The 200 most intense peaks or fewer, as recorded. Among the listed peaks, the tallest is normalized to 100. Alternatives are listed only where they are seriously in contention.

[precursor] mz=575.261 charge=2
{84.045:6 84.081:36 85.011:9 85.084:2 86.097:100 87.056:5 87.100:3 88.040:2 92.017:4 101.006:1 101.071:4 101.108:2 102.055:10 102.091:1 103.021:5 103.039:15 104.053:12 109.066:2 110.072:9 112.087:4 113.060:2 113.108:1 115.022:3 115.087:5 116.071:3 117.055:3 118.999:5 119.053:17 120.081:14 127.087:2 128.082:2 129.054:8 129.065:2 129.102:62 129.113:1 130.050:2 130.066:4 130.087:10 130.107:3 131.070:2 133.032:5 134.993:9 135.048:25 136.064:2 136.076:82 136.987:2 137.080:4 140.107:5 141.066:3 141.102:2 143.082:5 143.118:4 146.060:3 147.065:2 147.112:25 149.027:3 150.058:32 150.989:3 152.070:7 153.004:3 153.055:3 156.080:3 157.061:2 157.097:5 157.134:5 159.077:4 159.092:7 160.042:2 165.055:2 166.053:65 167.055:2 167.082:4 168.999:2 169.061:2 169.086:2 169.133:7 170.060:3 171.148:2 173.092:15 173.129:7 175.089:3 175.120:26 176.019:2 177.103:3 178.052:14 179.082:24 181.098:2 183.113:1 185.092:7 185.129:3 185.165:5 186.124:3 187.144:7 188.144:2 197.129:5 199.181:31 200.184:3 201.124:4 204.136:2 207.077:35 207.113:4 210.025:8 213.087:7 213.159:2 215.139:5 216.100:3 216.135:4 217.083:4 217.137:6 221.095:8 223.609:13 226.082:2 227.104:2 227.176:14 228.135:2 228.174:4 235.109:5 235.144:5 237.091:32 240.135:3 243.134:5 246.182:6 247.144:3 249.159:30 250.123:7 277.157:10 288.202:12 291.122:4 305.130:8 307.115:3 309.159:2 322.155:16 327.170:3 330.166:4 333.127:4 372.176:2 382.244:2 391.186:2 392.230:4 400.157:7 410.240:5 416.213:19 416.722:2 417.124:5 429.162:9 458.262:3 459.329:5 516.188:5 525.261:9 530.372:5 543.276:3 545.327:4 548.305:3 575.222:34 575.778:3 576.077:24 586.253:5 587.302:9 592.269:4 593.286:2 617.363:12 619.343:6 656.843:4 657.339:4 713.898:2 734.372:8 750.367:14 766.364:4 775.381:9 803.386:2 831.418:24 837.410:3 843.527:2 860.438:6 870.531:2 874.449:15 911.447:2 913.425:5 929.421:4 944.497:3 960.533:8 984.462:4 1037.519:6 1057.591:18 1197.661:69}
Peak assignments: 166.05 y1 +M[Oxidation] | 237.09 y2 +A | 400.16 y3 +Y | 216.14 b2 +KS | 458.26 b4 +EL | 587.30 b5 +E | 750.37 b6 +Y | 913.43 b7 +Y | 984.46 b8 +A | 173.09 y2-CH4SO | 327.17 b3-H2O | 101.11 a1 | 330.17 int SEL | 372.18 int ELE | 84.05 Imm-E-H2O | 84.08 Imm-K-NH3 | 86.10 Imm-L/I | 102.06 Imm-E | 104.05 Imm-M | 136.08 Imm-Y | 85.08 Imm-K-NH3 isotope | 87.10 Imm-L/I isotope | 137.08 Imm-Y isotope | 167.06 y1 isotope
Top candidate: KSELEYYAM[Oxidation] (prob. 0.55)
Observed mass: 1148.507 Da

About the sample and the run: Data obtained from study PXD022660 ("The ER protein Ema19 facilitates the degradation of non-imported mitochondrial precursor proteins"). Organisms in this study: Chlamydomonas reinhardtii and Saccharomyces cerevisiae. Experimental condition: material: cell lysate; medium: full medium with 2% glucose; extract: GFP-Trap co-immunoprecipitation, on-bead tryptic digest. Digestion enzyme: trypsin. Instrument of acquisition: Q Exactive HF. Fragment peaks have been charge-reduced to 1+ wherever their charge could be determined.